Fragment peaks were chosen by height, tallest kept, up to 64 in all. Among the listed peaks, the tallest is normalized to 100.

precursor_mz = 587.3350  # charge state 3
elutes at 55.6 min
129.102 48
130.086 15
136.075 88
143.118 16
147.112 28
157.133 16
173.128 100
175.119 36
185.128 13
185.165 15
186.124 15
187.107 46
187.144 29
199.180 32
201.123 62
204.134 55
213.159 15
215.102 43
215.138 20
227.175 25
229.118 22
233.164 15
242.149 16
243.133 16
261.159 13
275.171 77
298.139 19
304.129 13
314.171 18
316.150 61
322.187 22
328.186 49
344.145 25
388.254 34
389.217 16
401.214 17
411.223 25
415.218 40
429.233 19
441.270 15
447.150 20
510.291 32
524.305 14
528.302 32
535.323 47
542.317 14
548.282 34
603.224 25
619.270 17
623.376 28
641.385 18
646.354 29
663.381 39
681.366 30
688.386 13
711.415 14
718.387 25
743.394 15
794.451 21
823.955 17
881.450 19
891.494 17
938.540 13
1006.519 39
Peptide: TVDVLLIDDIQFIAGK (confident, 99%)
Modified residues: none; Error: +3.6 ppm; Backbone bonds with an ion: 13 of 15; Source protein: Chromosomal replication initiator protein DnaA (dnaA, B5Y6N7); Species: Coprothermobacter proteolyticus; Observed mass: 1758.983 Da; Order not shown by the fragments: T1-V2, D9-I10
Peak identities: y1-H2O (129.102); y1-NH3 (130.086); y1 (147.112); internal IA-CO (157.133); a2 (173.128); internal IA (185.128); internal VL-CO (185.165); y2-H2O (186.124); y2-NH3 (187.107); internal LL-CO (199.180); b2 (201.123); y2 (204.134); internal VL (213.159); internal VD (215.102); internal LL (227.175); internal ID (229.118); internal FI-CO (233.164); internal IQ (242.149); internal FI (261.159); y3 (275.171); b3-H2O (298.139); internal VDV (314.171); b3 (316.150); internal DVL (328.186); internal IDD (344.145); y4 (388.254); internal IQF (389.217); b4 (415.218); internal DVLL (441.270); b5-H2O (510.291); b5 (528.302); y5 (535.323); b6-H2O (623.376); b6 (641.385); y6-NH3 (646.354); y6 (663.381); y8 (891.494); y9 (1006.519)

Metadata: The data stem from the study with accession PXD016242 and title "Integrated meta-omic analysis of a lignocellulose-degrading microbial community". Sample details: organism: SEM1b microbial consortium (Ruminiclostridium thermocellum, Coprothermobacter proteolyticus, Methanothermobacter thermautotrophicus and others); material: cells from culture; medium: spruce cellulose medium; time: 18 h. The digestion used trypsin. Note that the data were acquired on Q Exactive with HCD fragmentation.